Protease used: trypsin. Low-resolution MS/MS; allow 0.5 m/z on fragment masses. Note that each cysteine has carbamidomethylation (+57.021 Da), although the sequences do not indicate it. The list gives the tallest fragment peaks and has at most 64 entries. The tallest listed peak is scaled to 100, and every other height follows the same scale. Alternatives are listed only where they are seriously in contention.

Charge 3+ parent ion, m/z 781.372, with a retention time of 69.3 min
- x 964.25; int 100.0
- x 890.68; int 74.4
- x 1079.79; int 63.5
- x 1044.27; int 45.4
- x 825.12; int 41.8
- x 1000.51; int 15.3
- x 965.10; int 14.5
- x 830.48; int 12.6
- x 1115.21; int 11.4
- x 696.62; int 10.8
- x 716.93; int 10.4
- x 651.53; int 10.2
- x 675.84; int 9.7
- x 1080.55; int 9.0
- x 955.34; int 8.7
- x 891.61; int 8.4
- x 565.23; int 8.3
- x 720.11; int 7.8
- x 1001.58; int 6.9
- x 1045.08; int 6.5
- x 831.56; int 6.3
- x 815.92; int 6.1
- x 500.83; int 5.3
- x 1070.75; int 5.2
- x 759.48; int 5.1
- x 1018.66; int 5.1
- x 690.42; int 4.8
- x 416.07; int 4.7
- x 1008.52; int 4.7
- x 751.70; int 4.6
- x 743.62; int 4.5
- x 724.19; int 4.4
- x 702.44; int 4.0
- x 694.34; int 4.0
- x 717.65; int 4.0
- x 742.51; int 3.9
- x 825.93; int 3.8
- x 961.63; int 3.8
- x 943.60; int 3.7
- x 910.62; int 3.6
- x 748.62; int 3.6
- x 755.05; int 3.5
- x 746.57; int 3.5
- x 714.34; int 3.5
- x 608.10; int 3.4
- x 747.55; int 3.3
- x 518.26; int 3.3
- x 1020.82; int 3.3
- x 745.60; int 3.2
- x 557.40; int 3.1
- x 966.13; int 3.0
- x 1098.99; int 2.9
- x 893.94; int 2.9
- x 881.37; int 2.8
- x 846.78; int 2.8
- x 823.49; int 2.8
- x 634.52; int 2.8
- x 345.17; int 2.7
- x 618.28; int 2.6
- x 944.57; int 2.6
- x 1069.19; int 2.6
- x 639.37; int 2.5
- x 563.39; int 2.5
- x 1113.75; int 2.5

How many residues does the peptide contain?
Its length is 22 residues.

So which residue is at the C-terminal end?
That is arginine (R).

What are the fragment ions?
m/z 345.17: y3
m/z 565.23: y5
m/z 702.44: y6
m/z 759.48: y7
m/z 830.48: y8
m/z 943.60: y9
m/z 1000.51: y10
m/z 1113.75: y11
m/z 557.40: y11++
m/z 651.53: y13++
m/z 716.93: y14++
m/z 825.12: y16++
m/z 890.68: y17++
m/z 964.25: y18++
m/z 1044.27: y19++
m/z 696.62: y19+++
m/z 1079.79: y20++
m/z 1115.21: y21++
m/z 563.39: b5
m/z 694.34: b6
m/z 823.49: b7
m/z 955.34: y18-H2O++ or y18-NH3++
m/z 831.56: y8 iso1
m/z 944.57: y9 iso1
m/z 1001.58: y10 iso1

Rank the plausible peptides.
LAACFMESMSTLGIAGHGYGIR
Confidence: secure

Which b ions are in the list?
b5, b6 and b7.